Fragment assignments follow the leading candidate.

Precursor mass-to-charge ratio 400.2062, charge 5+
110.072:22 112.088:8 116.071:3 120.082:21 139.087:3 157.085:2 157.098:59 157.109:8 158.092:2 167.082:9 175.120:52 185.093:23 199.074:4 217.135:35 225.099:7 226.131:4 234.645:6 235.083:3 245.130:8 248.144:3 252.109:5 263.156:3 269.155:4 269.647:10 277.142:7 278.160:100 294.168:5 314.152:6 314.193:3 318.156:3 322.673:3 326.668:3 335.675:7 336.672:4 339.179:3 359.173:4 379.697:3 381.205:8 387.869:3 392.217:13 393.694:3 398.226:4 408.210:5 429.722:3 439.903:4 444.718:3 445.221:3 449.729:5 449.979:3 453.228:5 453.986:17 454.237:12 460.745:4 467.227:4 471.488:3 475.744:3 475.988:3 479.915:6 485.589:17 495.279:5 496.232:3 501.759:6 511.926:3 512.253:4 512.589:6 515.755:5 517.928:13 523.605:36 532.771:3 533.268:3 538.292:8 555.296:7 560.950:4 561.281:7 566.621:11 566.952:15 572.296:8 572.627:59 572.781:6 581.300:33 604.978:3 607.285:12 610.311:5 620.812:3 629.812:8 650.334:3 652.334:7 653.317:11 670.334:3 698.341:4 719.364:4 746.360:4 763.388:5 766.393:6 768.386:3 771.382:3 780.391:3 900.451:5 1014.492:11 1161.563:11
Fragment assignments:
- 278.160: y4²⁺
- 157.098: a2
- 572.627: y14³⁺
- 175.120: y1
- 523.605: y13³⁺
- 217.135: internal PF-CO
- 581.300: y10²⁺
- 185.093: b2
- 110.072: immonium H
- 120.082: immonium F
- 485.589: y12³⁺
- 392.217: y6²⁺
- 607.285: internal PGSHLD
- 653.317: y5-NH3
- 269.647: y4-NH3²⁺
- 167.082: b2-H2O
- 112.088: immonium R-NH3
- 572.296: y10-H2O²⁺
- 157.109: y1-H2O
- 245.130: internal PF
- 538.292: y4-NH3
- 652.334: y5-H2O
- 335.675: y5²⁺
- 225.099: internal SH
- 572.781: y10-NH3²⁺
- 234.645: y3²⁺
- 766.393: y6-NH3
- 252.109: internal NH
- 294.168: internal HR
- 408.210: internal NHR
- 269.155: y4-H2O²⁺
- 359.173: internal PFN
- 439.903: y11³⁺
- 226.131: y3-NH3²⁺
- 460.745: y7²⁺
- 719.364: y12-NH3²⁺
- 496.232: internal PFNH
- 387.869: y10³⁺
- 533.268: y9²⁺ M+1
- 604.978: y15³⁺
- 326.668: y5-H2O²⁺
- 314.193: y2-NH3
- 532.771: y9²⁺
- 158.092: y1-NH3
ID: PSPFNHRPGSHLDSHRR
Confidence: 99%
Mods: none
Matched intensity: 69%
Bond coverage: 13 of 16
Source protein: Drebrin (DBN1, Q16643)
Organism: Homo sapiens
Measured neutral mass: 1995.995 Da
Order not fixed by the main ion series: P1-S2, G9-S10, H15-R16

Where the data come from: The sample analysed here came from Homo sapiens. Note that fragmentation was by HCD.